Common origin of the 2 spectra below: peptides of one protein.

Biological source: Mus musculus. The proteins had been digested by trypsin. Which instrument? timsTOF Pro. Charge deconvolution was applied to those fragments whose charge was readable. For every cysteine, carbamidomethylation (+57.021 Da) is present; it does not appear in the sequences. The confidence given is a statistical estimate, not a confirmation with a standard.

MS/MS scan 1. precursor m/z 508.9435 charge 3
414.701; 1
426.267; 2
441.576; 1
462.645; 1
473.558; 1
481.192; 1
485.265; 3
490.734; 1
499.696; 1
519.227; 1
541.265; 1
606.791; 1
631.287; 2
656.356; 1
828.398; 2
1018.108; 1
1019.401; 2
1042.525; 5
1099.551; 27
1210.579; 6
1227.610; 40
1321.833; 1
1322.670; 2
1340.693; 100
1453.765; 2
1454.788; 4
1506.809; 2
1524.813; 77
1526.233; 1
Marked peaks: 414.701 (y7^2), 426.267 (b4), 485.265 (y12^3), 541.265 (y9-H2O^2), 656.356 (y5), 828.398 (y7), 1042.525 (y8), 1099.551 (y9), 1210.579 (y10-NH3), 1227.610 (y10), 1322.670 (y11-H2O), 1340.693 (y11), 1453.765 (y12), 1524.813 (precursor)
Plausible peptides:
  ALLQGK[+86.0368]GDSEHKR (confidence 90%)

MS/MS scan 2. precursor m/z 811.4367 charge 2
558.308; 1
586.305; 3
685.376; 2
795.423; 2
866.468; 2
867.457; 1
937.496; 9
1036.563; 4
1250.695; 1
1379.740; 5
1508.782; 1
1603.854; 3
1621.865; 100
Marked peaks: 558.308 (a4), 586.305 (b4), 685.376 (b5), 795.423 (y6), 866.468 (y7), 937.496 (y8), 1036.563 (y9), 1250.695 (y10), 1379.740 (y11), 1508.782 (y12), 1621.865 (precursor)
Plausible peptides:
  LEEK[+86.0368]VAAYDKLEK (confidence 90%)

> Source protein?
Myosin-9 (Myh9, Q8VDD5).